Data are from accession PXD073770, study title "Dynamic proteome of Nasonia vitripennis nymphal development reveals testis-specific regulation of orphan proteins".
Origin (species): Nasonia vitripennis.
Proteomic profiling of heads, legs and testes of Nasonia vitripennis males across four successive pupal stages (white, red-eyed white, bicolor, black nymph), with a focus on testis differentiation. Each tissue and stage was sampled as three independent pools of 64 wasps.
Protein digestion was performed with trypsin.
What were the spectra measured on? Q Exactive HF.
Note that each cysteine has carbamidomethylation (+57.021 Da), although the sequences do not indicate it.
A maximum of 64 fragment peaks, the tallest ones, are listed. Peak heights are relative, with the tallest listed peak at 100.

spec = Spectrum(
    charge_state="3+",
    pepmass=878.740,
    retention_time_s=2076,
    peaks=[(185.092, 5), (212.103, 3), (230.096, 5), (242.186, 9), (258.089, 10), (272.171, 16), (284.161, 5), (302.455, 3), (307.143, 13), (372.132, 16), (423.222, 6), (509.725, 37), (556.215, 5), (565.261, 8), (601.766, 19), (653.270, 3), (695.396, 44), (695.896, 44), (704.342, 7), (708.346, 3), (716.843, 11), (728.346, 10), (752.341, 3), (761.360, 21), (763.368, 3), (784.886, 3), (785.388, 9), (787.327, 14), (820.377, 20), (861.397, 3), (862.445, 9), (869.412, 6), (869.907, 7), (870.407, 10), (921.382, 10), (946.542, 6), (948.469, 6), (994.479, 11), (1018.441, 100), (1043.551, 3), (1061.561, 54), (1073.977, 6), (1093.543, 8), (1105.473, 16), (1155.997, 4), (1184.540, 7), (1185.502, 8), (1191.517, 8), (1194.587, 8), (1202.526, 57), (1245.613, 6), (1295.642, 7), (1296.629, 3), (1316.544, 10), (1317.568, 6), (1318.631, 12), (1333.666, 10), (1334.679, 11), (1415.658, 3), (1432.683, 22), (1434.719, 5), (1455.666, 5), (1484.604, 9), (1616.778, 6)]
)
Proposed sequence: LKPTGPPPSADPCNPSPCGPNSVCK
Match confidence: 0.90
PTMs: only the fixed ones
Calculated mass: 2633.2036 Da
Explained intensity: 59%
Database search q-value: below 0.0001
Source protein: Dumpy (A0A7M7QVF9)
Protein positions: 5497-5521
Order not fixed by the main ion series: L1-K2, P3-A10, P12-C13, P20-V23, C24-K25
Assigned peaks: 307.14 y2 | 704.34 y6 | 761.36 y7 | 921.38 y8 | 1018.44 y9 | 509.73 y9++ | 1105.47 y10 | 1202.53 y11 | 601.77 y11++ | 787.33 y14++ | 242.19 b2 | 946.54 b10 | 1061.56 b11 | 1318.63 b13 | 1432.68 b14 | 716.84 b14++ | 1616.78 b16 | 1185.50 y11-NH3 | 1043.55 b11-H2O | 1415.66 b14-NH3 | 185.09 int(PS) | 212.10 int(NP) | 230.10 int(PC-CO) | 258.09 int(PC) | 372.13 int(PCN) | 556.22 int(PCNPS) | 565.26 int(PPPSAD) | 653.27 int(PCNPSP)